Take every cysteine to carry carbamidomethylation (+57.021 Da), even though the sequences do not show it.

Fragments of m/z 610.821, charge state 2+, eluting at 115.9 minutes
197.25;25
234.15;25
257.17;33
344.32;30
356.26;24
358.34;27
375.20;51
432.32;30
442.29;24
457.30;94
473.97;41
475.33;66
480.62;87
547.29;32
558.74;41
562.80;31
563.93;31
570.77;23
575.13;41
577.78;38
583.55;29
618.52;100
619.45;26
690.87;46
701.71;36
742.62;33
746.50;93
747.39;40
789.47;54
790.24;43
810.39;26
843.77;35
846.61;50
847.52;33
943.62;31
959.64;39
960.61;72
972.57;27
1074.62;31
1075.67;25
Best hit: [Formyl]-VFSLQWGEVK
Estimated confidence: 0.90
Modified residues: formylation on the N-terminus
Formula: C58H85N13O16
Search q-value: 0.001
Organism: Homo sapiens
Neutral mass: 1219.627 Da
Order not shown by the fragments: S3-L4, E8-V9
Labelled peaks:
ion	m/z
y5	618.52
b4-H2O	457.30
y6	746.50
b4	475.33
b6	789.47
y3	375.20
b7	846.61
y8^2	473.97
y6+i	747.39
b7+i	847.52
b2-H2O	257.17
y9^2	547.29
b9	1074.62
b3-H2O	344.32
y4	432.32
y3-NH3	358.34
y5+i	619.45

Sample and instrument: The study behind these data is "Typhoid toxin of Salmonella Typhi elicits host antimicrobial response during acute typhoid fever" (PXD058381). Sample from Homo sapiens. Protease: trypsin. Instrument used: LTQ Orbitrap Elite. Fragmentation used: CID. MS2 resolution: low (0.5 m/z tolerance).